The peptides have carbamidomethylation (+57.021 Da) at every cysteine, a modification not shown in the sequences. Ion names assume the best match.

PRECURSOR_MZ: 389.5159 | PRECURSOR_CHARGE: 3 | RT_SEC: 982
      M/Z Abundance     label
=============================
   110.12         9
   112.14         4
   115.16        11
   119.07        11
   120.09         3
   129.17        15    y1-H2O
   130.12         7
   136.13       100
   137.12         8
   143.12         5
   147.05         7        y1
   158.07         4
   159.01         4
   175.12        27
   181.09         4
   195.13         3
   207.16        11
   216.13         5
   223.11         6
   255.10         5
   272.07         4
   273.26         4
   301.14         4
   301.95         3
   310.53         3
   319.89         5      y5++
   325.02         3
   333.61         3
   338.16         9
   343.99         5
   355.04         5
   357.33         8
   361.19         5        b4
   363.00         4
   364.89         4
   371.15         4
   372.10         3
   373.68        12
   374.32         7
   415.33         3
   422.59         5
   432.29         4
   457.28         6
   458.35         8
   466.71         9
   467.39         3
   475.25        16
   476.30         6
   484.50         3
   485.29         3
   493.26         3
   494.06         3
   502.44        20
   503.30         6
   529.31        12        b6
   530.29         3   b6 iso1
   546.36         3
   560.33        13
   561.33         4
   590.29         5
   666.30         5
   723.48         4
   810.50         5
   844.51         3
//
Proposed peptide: ESGSPAQEFSK (good, 90%)
Modified residues: none
Molecular formula: C49H75N13O20
Mass error: +0.6 ppm
Intensity explained: 9%
Bond coverage: 3 of 10
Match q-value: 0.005
Protein match: Protein PRRC2B (Prrc2b, Q7TPM1)
Neutral mass: 1165.526 Da
Order not shown by the fragments: E1-S4, P5-A6, Q7-S10

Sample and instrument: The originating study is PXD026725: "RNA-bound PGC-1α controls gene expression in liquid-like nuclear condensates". This sample is of Mus musculus origin. Cleaved with trypsin. Fragment masses are of low resolution, good to about 0.5 m/z.